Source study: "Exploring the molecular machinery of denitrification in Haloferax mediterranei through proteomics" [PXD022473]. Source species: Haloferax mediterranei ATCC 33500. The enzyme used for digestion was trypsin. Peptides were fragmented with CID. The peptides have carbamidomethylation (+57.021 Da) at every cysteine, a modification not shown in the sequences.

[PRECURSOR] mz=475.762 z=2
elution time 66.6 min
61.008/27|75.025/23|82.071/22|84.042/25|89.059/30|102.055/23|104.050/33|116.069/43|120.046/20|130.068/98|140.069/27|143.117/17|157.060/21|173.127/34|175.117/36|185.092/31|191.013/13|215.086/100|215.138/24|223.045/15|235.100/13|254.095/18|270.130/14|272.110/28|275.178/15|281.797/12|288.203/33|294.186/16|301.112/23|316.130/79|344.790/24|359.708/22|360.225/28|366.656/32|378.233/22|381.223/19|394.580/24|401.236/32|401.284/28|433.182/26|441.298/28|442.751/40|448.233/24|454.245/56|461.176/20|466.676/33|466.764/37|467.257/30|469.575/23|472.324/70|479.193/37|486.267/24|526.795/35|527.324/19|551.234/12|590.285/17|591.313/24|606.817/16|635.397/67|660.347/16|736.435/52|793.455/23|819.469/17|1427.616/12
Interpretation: (+26)-MGTYALLR (0.85)
Modified residues: an acetaldehyde adduct on the N-terminus; Protein match: NADH dehydrogenase, subunit M (Ubiquinone) (nuoM, I3R393); Protein's organism: Haloferax mediterranei; Observed mass: 949.509 Da; Residues the ladder does not order: none
Annotation:
61.008/27 <none>|75.025/23 <none>|82.071/22 <none>|84.042/25 <none>|89.059/30 <none>|102.055/23 <none>|104.050/33 <none>|116.069/43 <none>|120.046/20 <none>|130.068/98 <a1>|140.069/27 <none>|143.117/17 <none>|157.060/21 <none>|173.127/34 <none>|175.117/36 <y1>|185.092/31 <none>|191.013/13 <none>|215.086/100 <b2>|215.138/24 <none>|223.045/15 <none>|235.100/13 <none>|254.095/18 <none>|270.130/14 <none>|272.110/28 <none>|275.178/15 <none>|281.797/12 <none>|288.203/33 <y2>|294.186/16 <none>|301.112/23 <none>|316.130/79 <b3>|344.790/24 <none>|359.708/22 <none>|360.225/28 <none>|366.656/32 <none>|378.233/22 <none>|381.223/19 <none>|394.580/24 <none>|401.236/32 <none>|401.284/28 <y3>|433.182/26 <none>|441.298/28 <none>|442.751/40 <none>|448.233/24 <none>|454.245/56 <none>|461.176/20 <none>|466.676/33 <none>|466.764/37 <prec-H2O++>|467.257/30 <none>|469.575/23 <none>|472.324/70 <y4>|479.193/37 <b4>|486.267/24 <none>|526.795/35 <none>|527.324/19 <none>|551.234/12 <none>|590.285/17 <none>|591.313/24 <none>|606.817/16 <none>|635.397/67 <y5>|660.347/16 <none>|736.435/52 <y6>|793.455/23 <y7>|819.469/17 <none>|1427.616/12 <none>